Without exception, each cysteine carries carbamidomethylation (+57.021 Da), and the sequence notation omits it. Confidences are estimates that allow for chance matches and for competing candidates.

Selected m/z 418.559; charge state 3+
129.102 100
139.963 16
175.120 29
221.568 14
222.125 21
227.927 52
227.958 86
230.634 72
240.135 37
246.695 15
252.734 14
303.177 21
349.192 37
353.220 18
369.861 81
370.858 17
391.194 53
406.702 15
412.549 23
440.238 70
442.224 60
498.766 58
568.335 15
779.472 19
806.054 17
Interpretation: EKLADEKHQR, 99%
Modified residues: none; Chemical formula: C52H88N18O18; Monoisotopic mass: 1252.6524 Da; Explained intensity: 40%; Bonds covered: 8 of 9; Organism: Heterocephalus glaber; Neutral mass: 1252.655 Da
Fragment assignments: 175.120: y1; 303.177: y2; 440.238: y3; 568.335: y4; 349.192: y5 2+; 406.702: y6 2+; 442.224: y7 2+; 498.766: y8 2+; 240.135: b2-H2O; 353.220: b3-H2O; 412.549: parent-H2O 3+

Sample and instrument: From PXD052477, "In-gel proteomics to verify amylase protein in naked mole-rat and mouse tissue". The study's record names Mus musculus and Heterocephalus glaber. The proteins had been digested by trypsin. Which instrument and fragmentation? Orbitrap Exploris 480 and HCD.